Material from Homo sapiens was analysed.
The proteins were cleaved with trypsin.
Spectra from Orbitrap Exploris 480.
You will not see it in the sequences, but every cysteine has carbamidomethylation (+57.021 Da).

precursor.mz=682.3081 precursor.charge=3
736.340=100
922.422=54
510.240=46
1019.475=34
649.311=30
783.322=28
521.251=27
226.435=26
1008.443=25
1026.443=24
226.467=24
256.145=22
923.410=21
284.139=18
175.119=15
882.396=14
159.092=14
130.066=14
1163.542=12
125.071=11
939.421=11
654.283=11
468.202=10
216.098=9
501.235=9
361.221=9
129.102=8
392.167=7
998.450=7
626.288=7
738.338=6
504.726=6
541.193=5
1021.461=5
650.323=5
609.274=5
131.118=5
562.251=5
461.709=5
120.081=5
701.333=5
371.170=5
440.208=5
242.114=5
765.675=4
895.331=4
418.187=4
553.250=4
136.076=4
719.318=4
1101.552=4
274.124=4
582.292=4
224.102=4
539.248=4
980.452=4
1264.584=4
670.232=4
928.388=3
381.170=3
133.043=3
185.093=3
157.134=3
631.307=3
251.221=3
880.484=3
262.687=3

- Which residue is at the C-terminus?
  Arginine, symbol R.

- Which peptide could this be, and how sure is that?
  LCGHWEVGSPWSQCSVR
Probability: 0.99
Lower-ranked matches: none

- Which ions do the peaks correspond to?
  133.04 -> imm C(cam); 159.09 -> imm W; 175.12 -> y1; 185.09 -> int. SP; 216.10 -> int. SQ; 224.10 -> int. GSP-H2O; 242.11 -> int. GSP; 256.15 -> int. PW-CO; 274.12 -> b2; 284.14 -> int. PW; 361.22 -> y3; 371.17 -> int. SPW; 381.17 -> int. GHW; 392.17 -> b6(2+); 440.21 -> a4; 461.71 -> y7(2+); 468.20 -> b4; 501.24 -> y8-H2O(2+); 504.73 -> b9-H2O(2+); 510.24 -> y8(2+); 521.25 -> y4; 553.25 -> b10-H2O(2+); 562.25 -> b10(2+); 626.29 -> a5; 631.31 -> y5-H2O; 649.31 -> y5; 654.28 -> b5; 719.32 -> y6-NH3; 736.34 -> y6; 783.32 -> b6; 882.40 -> b7; 922.42 -> y7; 939.42 -> b8; 998.45 -> a9; 1008.44 -> b9-H2O; 1019.48 -> y8; 1026.44 -> b9; 1163.54 -> y10

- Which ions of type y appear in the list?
  y1, y3, y4, y5, y6, y7, y8 and y10.

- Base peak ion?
  The annotation at m/z 736.340 is y6, which stands for the last 6 residues (SQCSVR), charge 1+.

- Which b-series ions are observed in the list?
  b2, b4, b5, b6, b7, b8, b9 and b10.

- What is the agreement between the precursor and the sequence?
  Expected m/z 682.3087; deviation -0.9 ppm.